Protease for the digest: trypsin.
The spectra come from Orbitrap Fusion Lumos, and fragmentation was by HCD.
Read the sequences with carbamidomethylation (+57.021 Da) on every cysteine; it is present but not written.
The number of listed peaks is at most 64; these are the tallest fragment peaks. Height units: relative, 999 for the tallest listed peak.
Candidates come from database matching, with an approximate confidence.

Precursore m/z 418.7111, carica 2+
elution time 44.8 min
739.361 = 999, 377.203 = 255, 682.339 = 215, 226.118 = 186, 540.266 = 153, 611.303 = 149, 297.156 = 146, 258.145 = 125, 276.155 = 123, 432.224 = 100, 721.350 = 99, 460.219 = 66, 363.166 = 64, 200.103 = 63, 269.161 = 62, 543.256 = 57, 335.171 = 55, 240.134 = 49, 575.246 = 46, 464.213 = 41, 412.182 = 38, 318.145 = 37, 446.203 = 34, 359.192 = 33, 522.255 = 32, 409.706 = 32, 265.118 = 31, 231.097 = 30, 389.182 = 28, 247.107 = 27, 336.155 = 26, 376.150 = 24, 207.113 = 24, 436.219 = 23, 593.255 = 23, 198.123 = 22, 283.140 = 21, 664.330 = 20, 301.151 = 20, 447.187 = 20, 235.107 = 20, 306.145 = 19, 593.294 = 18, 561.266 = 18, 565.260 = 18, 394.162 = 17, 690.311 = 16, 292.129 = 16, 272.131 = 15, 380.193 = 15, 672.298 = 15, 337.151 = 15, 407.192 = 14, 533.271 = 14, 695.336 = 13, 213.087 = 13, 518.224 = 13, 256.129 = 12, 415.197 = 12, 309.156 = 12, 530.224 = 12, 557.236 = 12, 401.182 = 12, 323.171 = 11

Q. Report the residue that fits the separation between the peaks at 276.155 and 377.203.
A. The step is 101.048; threonine (T) has residue mass 101.048 and matches it.

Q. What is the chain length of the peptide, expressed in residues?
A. The peptide has 8 residues.

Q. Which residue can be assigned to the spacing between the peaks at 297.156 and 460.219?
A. Peak-to-peak difference 163.063; matches tyrosine (Y), residue mass 163.063.

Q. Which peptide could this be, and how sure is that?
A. PGAAYTEK
How sure: 0.99

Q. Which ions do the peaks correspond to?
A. y7 = 739.361, y3 = 377.203, y6 = 682.339, b3 = 226.118, y4 = 540.266, y5 = 611.303, b4 = 297.156, y2-H2O = 258.145, y2 = 276.155, a5 = 432.224, y7-H2O = 721.350, b5 = 460.219, internal GAAY = 363.166, internal GAA = 200.103, a4 = 269.161, b6-H2O = 543.256, internal AYT-H2O = 318.145, y3-H2O = 359.192, y4-H2O = 522.255, precursor-H2O++ = 409.706, internal YT = 265.118, internal TE = 231.097, internal YT-H2O = 247.107, internal AYT = 336.155, internal YTE-H2O = 376.150, internal AY-CO = 207.113, a3 = 198.123, y6-H2O = 664.330, internal AY = 235.107, internal AAY = 306.145, y5-H2O = 593.294, b6 = 561.266, internal YTE = 394.162, b7 = 690.311, b7-H2O = 672.298, internal AAYT = 407.192, a6 = 533.271, internal TE-H2O = 213.087